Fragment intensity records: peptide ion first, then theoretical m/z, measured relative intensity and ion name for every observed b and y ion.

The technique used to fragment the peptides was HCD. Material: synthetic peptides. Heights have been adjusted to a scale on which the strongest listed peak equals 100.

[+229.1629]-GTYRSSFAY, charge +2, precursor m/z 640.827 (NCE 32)
BEGIN PEAKS
182.081 ... 60 [y1]
253.118 ... 38 [y2]
287.192 ... 8 [b1]
354.206 ... 52 [b4++]
388.239 ... 19 [b2]
397.722 ... 13 [b5++]
441.238 ... 20 [b6++]
514.772 ... 45 [b7++]
550.290 ... 100 [b8++]
551.303 ... 31 [b3]
730.352 ... 10 [y6]
881.468 ... 10 [b6]
893.415 ... 12 [y7]
994.463 ... 14 [y8]
1028.536 ... 13 [b7]
1099.573 ... 10 [b8]
END PEAKS

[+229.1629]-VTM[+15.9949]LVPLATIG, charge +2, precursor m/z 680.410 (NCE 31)
BEGIN PEAKS
189.123 ... 7 [y2]
290.171 ... 2 [y3]
329.239 ... 1 [b1]
361.208 ... 1 [y4]
571.345 ... 5 [y6]
577.322 ... 7 [b3]
690.406 ... 21 [b4]
789.474 ... 100 [b5]
999.611 ... 5 [b7]
1070.648 ... 4 [b8]
1171.696 ... 4 [b9]
END PEAKS

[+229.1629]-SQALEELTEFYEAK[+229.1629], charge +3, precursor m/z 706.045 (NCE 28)
BEGIN PEAKS
376.276 ... 69 [y1]
447.313 ... 89 [y2]
516.298 ... 12 [b3]
576.355 ... 100 [y3]
629.382 ... 23 [b4]
739.419 ... 95 [y4]
758.425 ... 28 [b5]
886.487 ... 45 [y5]
887.467 ... 81 [b6]
1000.551 ... 30 [b7]
1015.530 ... 16 [y6]
1101.599 ... 11 [b8]
1116.578 ... 14 [y7]
1230.641 ... 27 [b9]
END PEAKS

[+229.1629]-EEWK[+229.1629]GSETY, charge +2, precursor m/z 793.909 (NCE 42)
BEGIN PEAKS
182.081 ... 6 [y1]
283.129 ... 5 [y2]
359.213 ... 61 [b1]
488.255 ... 100 [b2]
516.300 ... 8 [b4++]
544.811 ... 6 [b5++]
588.327 ... 8 [b6++]
652.848 ... 10 [b7++]
674.335 ... 34 [b3]
703.372 ... 3 [b8++]
913.483 ... 13 [y6]
1099.562 ... 6 [y7]
1228.605 ... 3 [y8]
END PEAKS

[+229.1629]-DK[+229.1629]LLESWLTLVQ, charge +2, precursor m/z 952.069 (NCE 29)
BEGIN PEAKS
147.076 ... 13 [y1]
246.145 ... 16 [y2]
345.197 ... 6 [b1]
359.229 ... 3 [y3]
460.277 ... 3 [y4]
572.853 ... 8 [b6++]
573.361 ... 5 [y5]
665.892 ... 32 [b7++]
722.434 ... 57 [b8++]
772.958 ... 100 [b9++]
829.500 ... 87 [b10++]
879.034 ... 80 [b11++]
928.623 ... 4 [b4]
1057.666 ... 5 [b5]
1144.698 ... 4 [b6]
1330.777 ... 6 [b7]
1443.861 ... 7 [b8]
1544.909 ... 4 [b9]
1657.993 ... 3 [b10]
END PEAKS

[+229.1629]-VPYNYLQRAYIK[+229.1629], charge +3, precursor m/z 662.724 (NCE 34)
BEGIN PEAKS
329.239 ... 58 [b1]
376.276 ... 20 [y1]
426.291 ... 1 [b2]
440.284 ... 2 [y5++]
489.360 ... 7 [y2]
504.314 ... 1 [y6++]
632.356 ... 7 [b8++]
642.387 ... 3 [y8++]
652.423 ... 10 [y3]
699.409 ... 3 [y9++]
703.398 ... 9 [b4]
723.460 ... 10 [y4]
749.406 ... 3 [b10++]
780.940 ... 3 [y10++]
805.948 ... 2 [b11++]
829.467 ... 100 [y11++]
866.461 ... 7 [b5]
979.545 ... 4 [b6]
1107.604 ... 1 [b7]
END PEAKS

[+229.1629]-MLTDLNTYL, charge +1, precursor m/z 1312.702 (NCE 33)
BEGIN PEAKS
361.211 ... 30 [b1]
474.295 ... 27 [b2]
575.342 ... 16 [b3]
690.369 ... 100 [b4]
803.453 ... 28 [b5]
917.496 ... 35 [b6]
1018.544 ... 20 [b7]
1181.607 ... 7 [b8]
END PEAKS

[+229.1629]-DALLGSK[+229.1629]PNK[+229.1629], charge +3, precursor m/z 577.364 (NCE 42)
BEGIN PEAKS
294.189 ... 2 [y3++]
345.197 ... 61 [b1]
376.276 ... 30 [y1]
416.234 ... 54 [b2]
472.818 ... 8 [y4++]
490.319 ... 10 [y2]
516.334 ... 7 [y5++]
529.318 ... 57 [b3]
544.845 ... 21 [y6++]
572.361 ... 23 [b7++]
587.371 ... 100 [y3]
601.387 ... 16 [y7++]
642.402 ... 25 [b4]
657.929 ... 7 [y8++]
677.908 ... 5 [b9++]
693.448 ... 15 [y9++]
699.424 ... 13 [b5]
944.629 ... 2 [y4]
1031.661 ... 1 [y5]
1088.683 ... 6 [y6]
1143.714 ... 2 [b7]
1201.767 ... 2 [y7]
END PEAKS

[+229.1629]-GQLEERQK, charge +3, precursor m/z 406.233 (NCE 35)
BEGIN PEAKS
147.113 ... 19 [y1]
216.140 ... 8 [y3++]
280.661 ... 9 [y4++]
415.250 ... 100 [b2]
431.272 ... 5 [y3]
471.764 ... 19 [b6++]
528.334 ... 28 [b3]
535.793 ... 9 [b7++]
560.315 ... 27 [y4]
657.377 ... 8 [b4]
689.358 ... 24 [y5]
802.442 ... 4 [y6]
END PEAKS

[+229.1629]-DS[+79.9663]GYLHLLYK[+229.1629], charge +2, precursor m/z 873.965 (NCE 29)
BEGIN PEAKS
345.197 ... 80 [b1]
376.276 ... 100 [y1]
512.195 ... 31 [b2]
539.339 ... 81 [y2]
652.423 ... 60 [y3]
701.870 ... 26 [y9++]
732.280 ... 20 [b4]
765.507 ... 57 [y4]
845.364 ... 29 [b5]
902.566 ... 67 [y5]
982.423 ... 18 [b6]
1015.650 ... 27 [y6]
1095.507 ... 19 [b7]
1208.591 ... 17 [b8]
1235.735 ... 59 [y8]
1371.655 ... 25 [b9]
1402.733 ... 17 [y9]
END PEAKS

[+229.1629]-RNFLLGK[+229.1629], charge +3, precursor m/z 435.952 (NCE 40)
BEGIN PEAKS
193.639 ... 17 [b1++]
250.661 ... 33 [b2++]
324.195 ... 22 [b3++]
376.276 ... 17 [y1]
380.737 ... 16 [b4++]
386.271 ... 6 [b1]
433.297 ... 100 [y2]
437.279 ... 5 [b5++]
465.790 ... 2 [b6++]
500.314 ... 4 [b2]
546.381 ... 55 [y3]
647.383 ... 11 [b3]
659.465 ... 9 [y4]
760.467 ... 11 [b4]
806.534 ... 3 [y5]
873.551 ... 3 [b5]
920.577 ... 3 [y6]
930.572 ... 3 [b6]
END PEAKS